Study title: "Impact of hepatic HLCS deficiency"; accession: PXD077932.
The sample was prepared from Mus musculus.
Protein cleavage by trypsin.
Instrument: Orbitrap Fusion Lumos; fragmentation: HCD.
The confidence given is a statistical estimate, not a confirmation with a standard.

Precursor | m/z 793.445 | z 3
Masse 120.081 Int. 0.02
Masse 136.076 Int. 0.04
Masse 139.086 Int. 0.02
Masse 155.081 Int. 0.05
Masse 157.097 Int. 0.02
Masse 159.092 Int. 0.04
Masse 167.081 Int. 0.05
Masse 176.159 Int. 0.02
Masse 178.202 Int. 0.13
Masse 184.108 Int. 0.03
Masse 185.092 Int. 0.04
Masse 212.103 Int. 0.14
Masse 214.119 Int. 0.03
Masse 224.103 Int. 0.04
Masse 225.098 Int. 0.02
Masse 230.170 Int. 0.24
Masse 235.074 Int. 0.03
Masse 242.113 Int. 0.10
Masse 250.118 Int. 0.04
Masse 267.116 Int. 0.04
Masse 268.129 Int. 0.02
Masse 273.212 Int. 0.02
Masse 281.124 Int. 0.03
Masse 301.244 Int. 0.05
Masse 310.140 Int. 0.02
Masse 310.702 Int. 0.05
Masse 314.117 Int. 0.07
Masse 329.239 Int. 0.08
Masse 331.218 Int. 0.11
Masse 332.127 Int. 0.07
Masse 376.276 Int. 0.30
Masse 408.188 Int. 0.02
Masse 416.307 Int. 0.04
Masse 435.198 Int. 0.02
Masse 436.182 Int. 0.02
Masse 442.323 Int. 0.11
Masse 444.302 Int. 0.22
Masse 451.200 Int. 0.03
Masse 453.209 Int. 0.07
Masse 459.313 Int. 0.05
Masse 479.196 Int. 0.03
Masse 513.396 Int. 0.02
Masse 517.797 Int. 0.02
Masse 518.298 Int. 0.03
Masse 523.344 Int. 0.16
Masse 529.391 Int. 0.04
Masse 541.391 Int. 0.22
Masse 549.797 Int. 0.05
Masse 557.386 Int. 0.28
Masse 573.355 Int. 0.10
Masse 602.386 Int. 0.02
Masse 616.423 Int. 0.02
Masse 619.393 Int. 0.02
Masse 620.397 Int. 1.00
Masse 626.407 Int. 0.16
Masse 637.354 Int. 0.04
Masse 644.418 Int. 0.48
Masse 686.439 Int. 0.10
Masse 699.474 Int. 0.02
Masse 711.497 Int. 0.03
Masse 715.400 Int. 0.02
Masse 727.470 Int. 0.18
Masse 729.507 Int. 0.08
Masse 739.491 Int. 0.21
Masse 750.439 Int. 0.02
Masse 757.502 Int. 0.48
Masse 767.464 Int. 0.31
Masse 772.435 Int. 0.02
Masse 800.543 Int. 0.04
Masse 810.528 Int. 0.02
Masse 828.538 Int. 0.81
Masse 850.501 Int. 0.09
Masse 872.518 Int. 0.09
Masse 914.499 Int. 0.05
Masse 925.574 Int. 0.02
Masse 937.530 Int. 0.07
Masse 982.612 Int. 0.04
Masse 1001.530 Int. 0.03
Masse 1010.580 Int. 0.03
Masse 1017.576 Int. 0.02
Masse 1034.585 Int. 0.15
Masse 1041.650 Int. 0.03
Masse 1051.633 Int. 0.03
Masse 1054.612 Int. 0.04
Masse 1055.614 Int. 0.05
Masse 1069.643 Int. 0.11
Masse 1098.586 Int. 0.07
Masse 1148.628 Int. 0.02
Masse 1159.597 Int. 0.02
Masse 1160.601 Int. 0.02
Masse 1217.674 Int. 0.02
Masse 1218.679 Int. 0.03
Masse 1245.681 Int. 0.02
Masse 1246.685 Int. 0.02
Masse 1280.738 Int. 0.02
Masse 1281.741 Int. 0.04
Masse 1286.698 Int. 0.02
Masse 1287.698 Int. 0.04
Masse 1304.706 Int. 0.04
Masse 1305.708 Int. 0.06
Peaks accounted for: 120.081: imm. F, 155.081: int PG, 157.097: int SP-CO, 167.081: int SP-H2O, 184.108: int PN-CO, 185.092: int SP, 212.103: int PN, 224.103: int PGS-H2O, 230.170: whole tag, 235.074: int SM[+15.9949], 242.113: int PGS, 310.702: y3++, 314.117: int PSM[+15.9949]-H2O, 331.218: b1+, 332.127: int PSM[+15.9949], 376.276: y1+, 416.307: a2+, 444.302: b2+, 453.209: int PGSPN, 479.196: int PSM[+15.9949]F, 517.797: y7-CH4SO++, 518.298: y7-CH4SO++ isotope, 523.344: y2+, 529.391: a3+, 549.797: y7++, 557.386: b3+, 602.386: y3-H2O+, 616.423: a4+, 620.397: y3+, 626.407: b4-H2O+, 644.418: b4+, 729.507: a5+, 739.491: b5-H2O+, 750.439: y4-NH3+, 757.502: b5+, 767.464: y4+, 800.543: a6+, 810.528: b6-H2O+, 828.538: b6+, 850.501: y5-CH4SO+, 914.499: y5+, 937.530: y6-CH4SO+, 982.612: b8+, 1001.530: y6+, 1034.585: y7-CH4SO+, 1041.650: a9+, 1051.633: b9-H2O+, 1069.643: b9+, 1098.586: y7+, 1148.628: y8-CH4SO+, 1245.681: y9-CH4SO+, 1246.685: y9-CH4SO+ isotope, 1280.738: b11+
Peptide call: [+229.1629]-TLISLAPGSPNPSM[+15.9949]FPFK[+229.1629] - 99%
Molecular formula: C105[13C]8H178N22[15N]2O29S; Theoretical neutral mass: 2377.3121 Da; Intensity explained: 75%; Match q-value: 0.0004; Protein: Kynurenine/alpha-aminoadipate aminotransferase, mitochondrial (Aadat, Q9WVM8); Order not shown by the fragments: P7-G8, P10-N11